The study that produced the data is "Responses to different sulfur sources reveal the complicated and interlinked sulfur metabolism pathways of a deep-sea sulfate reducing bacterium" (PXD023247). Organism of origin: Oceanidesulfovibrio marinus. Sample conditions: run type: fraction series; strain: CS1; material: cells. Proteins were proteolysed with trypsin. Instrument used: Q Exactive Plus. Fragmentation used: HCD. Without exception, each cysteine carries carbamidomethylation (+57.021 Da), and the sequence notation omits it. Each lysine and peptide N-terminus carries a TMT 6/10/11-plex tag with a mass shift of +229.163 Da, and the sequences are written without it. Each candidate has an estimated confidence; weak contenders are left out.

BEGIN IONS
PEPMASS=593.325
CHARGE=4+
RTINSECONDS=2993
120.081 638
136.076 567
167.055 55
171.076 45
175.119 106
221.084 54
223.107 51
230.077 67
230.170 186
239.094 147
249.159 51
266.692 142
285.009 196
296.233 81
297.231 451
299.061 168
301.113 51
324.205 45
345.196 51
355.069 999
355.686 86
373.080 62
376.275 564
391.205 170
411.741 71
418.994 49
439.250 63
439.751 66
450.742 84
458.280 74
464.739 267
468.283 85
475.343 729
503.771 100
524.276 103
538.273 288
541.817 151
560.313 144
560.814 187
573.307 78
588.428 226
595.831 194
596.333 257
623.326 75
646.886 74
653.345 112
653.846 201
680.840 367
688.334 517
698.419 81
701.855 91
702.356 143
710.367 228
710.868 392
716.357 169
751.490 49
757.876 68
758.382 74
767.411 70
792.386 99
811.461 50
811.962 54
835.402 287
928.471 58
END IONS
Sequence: EVHDAFFLGDATSYIVK
Posterior probability: 99%
Calculated mass: 2369.2673 Da
Bond coverage: 13 of 16
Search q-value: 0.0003
Protein match: Response regulator (DQK91_12700, A0A6P1ZI66)
Residues: 98-114
Observed mass: 2369.271 Da
Residues whose order the peaks leave open: H3-D4, L8-G9, T12-S13
Peak annotations: {"y2": 475.343, "imm F": 120.081, "imm Y": 136.076, "y1": 376.275, "b10 2+": 680.840, "b7 2+": 538.273, "b6 2+": 464.739, "b4": 710.367, "y3": 588.428, "cleaved tag": 230.170, "b5 2+": 391.205, "b11 2+": 716.357, "y16 4+": 503.771, "b4 2+": 355.686, "b9 2+": 623.326, "b2": 458.280, "b12-H2O 2+ isotope": 758.382, "b12-H2O 2+": 757.876, "b6": 928.471, "y4": 751.490}